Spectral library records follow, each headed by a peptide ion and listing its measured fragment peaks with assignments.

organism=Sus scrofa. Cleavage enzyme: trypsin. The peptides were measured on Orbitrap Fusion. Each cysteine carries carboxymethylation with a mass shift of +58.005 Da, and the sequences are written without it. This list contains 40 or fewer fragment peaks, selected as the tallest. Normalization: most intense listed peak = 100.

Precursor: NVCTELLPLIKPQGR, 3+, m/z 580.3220
'141.103' '6', '169.098' '7', '183.150' '3' <int LP-CO>, '186.125' '56' <a2>, '199.182' '3', '211.146' '5' <int LP>, '214.120' '10' <b2>, '231.099' '5' <int TE>
'243.136' '3' <int EL>, '245.061' '4' <int CT-H2O>, '259.131' '4', '263.072' '3' <int CT>, '324.231' '3' <int LLP>, '344.184' '7' <int TEL>, '374.105' '8' <int CTE-H2O>, '392.115' '17' <int CTE>
'454.791' '34' <y8++>, '457.256' '18' <y4>, '477.205' '3', '487.190' '4', '505.201' '14' <int CTEL>, '506.927' '6', '511.334' '8' <y9++>, '544.959' '3'
'567.878' '3' <y10++>, '585.351' '13' <y5>, '600.338' '3', '618.285' '3', '632.392' '3' <y11++>, '632.904' '3', '682.921' '6' <y12++>, '691.357' '7'
'698.436' '10' <y6>, '763.430' '13' <y13++>, '811.519' '5' <y7>, '817.960' '3', '908.572' '100' <y8>, '935.496' '3', '1021.656' '11' <y9>, '1134.742' '4' <y10>
Probability correct: 0.99

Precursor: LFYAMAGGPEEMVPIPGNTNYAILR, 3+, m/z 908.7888
'183.149' '14' <int PI-CO>, '211.145' '5' <int PI>, '233.165' '4' <a2>, '261.162' '5' <b2>, '356.145' '3' <int PEE>, '444.259' '9', '472.326' '5' <y4>, '495.257' '5' <b4>
'541.228' '7', '550.800' '4' <y10-H2O++>, '551.294' '6' <y10-NH3++>, '559.804' '68' <y10++>, '583.218' '3', '601.232' '3', '626.304' '7' <b5>, '647.294' '3'
'672.273' '3', '697.339' '5' <b6>, '700.303' '5', '749.433' '7' <y6>, '754.358' '3' <b7>, '794.319' '4', '811.382' '5' <b8>, '812.387' '5' <b8 13C>
'850.484' '6' <y7>, '964.521' '8' <y8>, '982.490' '4', '1021.541' '11' <y9>, '1022.558' '6', '1037.471' '5' <b10>, '1095.495' '3', '1118.600' '100' <y10>
'1121.541' '3', '1166.522' '19' <b11>, '1220.601' '5', '1279.550' '3' <b12-H2O>, '1297.568' '13' <b12>, '1311.719' '3' <y12-NH3>, '1328.738' '72' <y12>, '1396.642' '6' <b13>
Probability correct: 0.99

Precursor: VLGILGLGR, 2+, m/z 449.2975
'96.980' '1', '101.785' '2', '105.332' '2', '106.582' '2', '111.928' '2', '120.081' '7', '129.102' '3', '134.074' '2'
'136.076' '3', '143.118' '6', '147.113' '3', '157.134' '3', '158.092' '5' <y1-NH3>, '173.471' '17', '175.119' '13' <y1>, '185.165' '50' <a2>
'199.181' '4', '213.160' '16' <b2>, '227.508' '3', '270.182' '21' <b3>, '284.199' '4' <int LGI>, '288.204' '14', '320.336' '3', '341.221' '4' <int GILG>
'355.272' '5', '363.028' '4', '385.219' '4' <y4-NH3>, '385.674' '3', '402.248' '28' <y4>, '403.240' '9', '433.678' '3', '481.334' '4'
'515.333' '48' <y5>, '540.623' '4', '551.721' '3', '628.419' '10' <y6>, '650.404' '5', '685.439' '100' <y7>, '798.526' '15' <y8>
Probability correct: 0.99

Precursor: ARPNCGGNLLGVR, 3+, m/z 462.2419
'129.102' '35', '130.087' '16', '136.076' '40', '147.113' '22', '148.043' '13', '158.093' '10' <y1-NH3>, '169.134' '61', '175.119' '39' <y1>
'211.119' '17' <b2-NH3>, '215.140' '10', '228.145' '10' <b2>, '228.172' '20', '229.119' '18', '240.135' '11', '258.147' '12', '261.128' '67'
'276.157' '17', '289.123' '24', '331.210' '76' <y3>, '334.709' '10', '404.151' '14', '407.198' '35', '439.244' '13' <b4>, '444.296' '72' <y4>
'472.290' '11', '518.232' '10', '536.242' '23', '557.380' '18' <y5>, '570.336' '11', '635.312' '100', '644.376' '14', '668.413' '41'
'711.335' '11', '714.302' '24' <b7>, '750.382' '10', '759.402' '12', '800.350' '13' <a8>, '810.344' '63', '828.347' '58' <b8>, '913.434' '11'
Probability correct: 0.99